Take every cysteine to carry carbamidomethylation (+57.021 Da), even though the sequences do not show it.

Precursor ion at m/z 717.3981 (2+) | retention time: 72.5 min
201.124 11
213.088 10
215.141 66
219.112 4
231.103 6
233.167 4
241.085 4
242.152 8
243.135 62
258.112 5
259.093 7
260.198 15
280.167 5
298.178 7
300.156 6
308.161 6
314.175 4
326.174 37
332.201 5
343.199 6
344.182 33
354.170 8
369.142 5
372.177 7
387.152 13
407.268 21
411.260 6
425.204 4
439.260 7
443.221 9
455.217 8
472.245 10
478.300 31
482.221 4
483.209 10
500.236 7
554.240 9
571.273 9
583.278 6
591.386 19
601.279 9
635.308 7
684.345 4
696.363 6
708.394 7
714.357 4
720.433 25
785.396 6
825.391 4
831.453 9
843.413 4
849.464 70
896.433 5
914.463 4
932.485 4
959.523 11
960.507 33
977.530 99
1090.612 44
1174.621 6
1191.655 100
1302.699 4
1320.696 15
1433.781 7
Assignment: IETLQEEIAFLK
Estimated probability: 99%
Alternative assignments: none found
Mods: none | Precursor mass error: +0.2 ppm | Intensity explained: 80% | Observed mass: 1432.782 Da
Fragment annotation: 215.141: a2, 219.112: int. AF, 242.152: int. LQ, 243.135: b2, 259.093: int. EE, 260.198: y2, 326.174: b3-H2O, 343.199: int. TLQ, 344.182: b3, 369.142: int. QEE-H2O, 372.177: int. EEI, 387.152: int. QEE, 407.268: y3, 439.260: b4-H2O, 478.300: y4, 500.236: int. LQEE, 591.386: y5, 696.363: b6-H2O, 708.394: precursor-H2O 2+, 714.357: b6, 720.433: y6, 825.391: b7-H2O, 831.453: y7-H2O, 843.413: b7, 849.464: y7, 959.523: y8-H2O, 960.507: y8-NH3, 977.530: y8, 1090.612: y9, 1174.621: b10, 1191.655: y10, 1302.699: y11-H2O, 1320.696: y11, 1433.781: precursor

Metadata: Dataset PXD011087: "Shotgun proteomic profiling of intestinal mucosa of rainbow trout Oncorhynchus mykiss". The sample comes from Oncorhynchus mykiss. The sample: material: posterior intestinal mucosa; treatment: mock exposure (sterile tryptic soya broth); time: 3 days post exposure; extract: FASP tryptic digest. The digestion used trypsin. Measured on TripleTOF 5600.